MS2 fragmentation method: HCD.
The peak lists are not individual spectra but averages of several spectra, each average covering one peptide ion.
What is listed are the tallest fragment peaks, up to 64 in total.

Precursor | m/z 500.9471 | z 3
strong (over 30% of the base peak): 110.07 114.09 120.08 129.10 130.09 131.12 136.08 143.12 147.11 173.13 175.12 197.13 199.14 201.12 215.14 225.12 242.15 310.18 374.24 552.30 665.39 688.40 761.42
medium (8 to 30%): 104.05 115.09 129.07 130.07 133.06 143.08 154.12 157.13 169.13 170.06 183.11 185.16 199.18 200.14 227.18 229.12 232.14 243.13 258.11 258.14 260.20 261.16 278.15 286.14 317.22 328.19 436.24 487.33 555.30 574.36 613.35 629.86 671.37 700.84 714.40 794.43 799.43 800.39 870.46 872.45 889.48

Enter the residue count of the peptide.
Residue count: 13.

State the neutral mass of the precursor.
Computed: 1499.819 Da. Method: (m/z − 1.00728) × 3.

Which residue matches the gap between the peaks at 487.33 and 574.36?
The separation is 87.03, consistent with serine (S) at residue mass 87.03.

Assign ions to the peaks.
{"147.11": "y1 +K", "260.20": "y2 +I", "317.22": "y3 +G", "374.24": "y4 +G", "487.33": "y5 +L", "574.36": "y6 +S", "688.40": "y7 +N", "629.86": "y11(2+)", "243.13": "b2 +EL", "129.10": "y1-18", "130.09": "y1-17", "671.37": "y7-17", "799.43": "y8-18", "225.12": "b2-18", "215.14": "a2", "258.14": "internal SLG"}

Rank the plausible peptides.
ELEK(+71.04)LENSLGGIK (99%)